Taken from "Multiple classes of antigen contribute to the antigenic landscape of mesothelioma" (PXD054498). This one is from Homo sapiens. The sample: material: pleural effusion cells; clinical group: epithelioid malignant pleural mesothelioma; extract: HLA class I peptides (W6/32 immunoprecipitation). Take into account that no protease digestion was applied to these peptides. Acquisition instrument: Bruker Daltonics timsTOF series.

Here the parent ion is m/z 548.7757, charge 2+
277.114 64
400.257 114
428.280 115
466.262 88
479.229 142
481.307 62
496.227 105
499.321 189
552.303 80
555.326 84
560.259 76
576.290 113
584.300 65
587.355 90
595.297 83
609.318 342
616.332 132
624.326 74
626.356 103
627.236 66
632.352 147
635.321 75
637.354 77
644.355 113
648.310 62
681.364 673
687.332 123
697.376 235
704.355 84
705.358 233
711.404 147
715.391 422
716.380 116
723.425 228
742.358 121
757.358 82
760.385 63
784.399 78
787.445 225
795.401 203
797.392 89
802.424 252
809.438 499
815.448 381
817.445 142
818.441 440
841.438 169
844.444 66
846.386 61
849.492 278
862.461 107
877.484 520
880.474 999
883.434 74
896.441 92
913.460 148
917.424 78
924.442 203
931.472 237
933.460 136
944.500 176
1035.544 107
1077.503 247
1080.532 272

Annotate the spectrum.
609.318 is y5 | 809.438 is y7 | 880.474 is y8 | 616.332 is b6 | 715.391 is b7 | 802.424 is b8 | 931.472 is b9 | 277.114 is y2-H2O | 862.461 is y8-H2O | 697.376 is b7-H2O | 784.399 is b8-H2O | 913.460 is b9-H2O | 400.257 is int(ASLK) | 428.280 is int(SLKV)

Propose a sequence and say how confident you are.
SEASLKVSEF, confident

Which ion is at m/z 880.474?
m/z 880.474 is labelled y8, which refers to the last 8 residues (ASLKVSEF), charge 1+.

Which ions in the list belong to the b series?
b6, b7, b8 and b9.

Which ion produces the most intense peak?
m/z 880.474 is labelled y8, which refers to the last 8 residues (ASLKVSEF), charge 1+.